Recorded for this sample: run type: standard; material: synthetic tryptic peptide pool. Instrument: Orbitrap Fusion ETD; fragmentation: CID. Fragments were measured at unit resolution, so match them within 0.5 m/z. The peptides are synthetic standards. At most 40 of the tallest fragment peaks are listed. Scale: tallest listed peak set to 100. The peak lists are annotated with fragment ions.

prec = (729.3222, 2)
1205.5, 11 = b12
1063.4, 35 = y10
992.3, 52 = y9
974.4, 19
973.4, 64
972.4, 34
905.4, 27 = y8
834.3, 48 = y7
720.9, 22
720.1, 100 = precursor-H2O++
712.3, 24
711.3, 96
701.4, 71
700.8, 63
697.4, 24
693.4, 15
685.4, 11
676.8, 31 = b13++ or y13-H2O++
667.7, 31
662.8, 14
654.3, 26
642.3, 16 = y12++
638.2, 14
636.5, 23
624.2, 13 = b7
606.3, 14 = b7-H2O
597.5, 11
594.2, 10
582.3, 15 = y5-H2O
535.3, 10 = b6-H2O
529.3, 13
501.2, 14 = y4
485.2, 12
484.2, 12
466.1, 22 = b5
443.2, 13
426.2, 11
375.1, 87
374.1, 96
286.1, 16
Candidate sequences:
#1 SSGYASAPHVTM[Oxidation]FS (secure, 98%)
Modified residues: oxidation on M12
Chemical formula: C63H92N16O22S
Calculated mass: 1456.6293 Da
Mass error: +0.4 ppm
Intensity explained: 33%
Bond coverage: 7 of 13
Cleavage: one end was not made by the enzyme
Residues whose order the peaks leave open: G3-Y4, P8-V10, T11-M12, F13-S14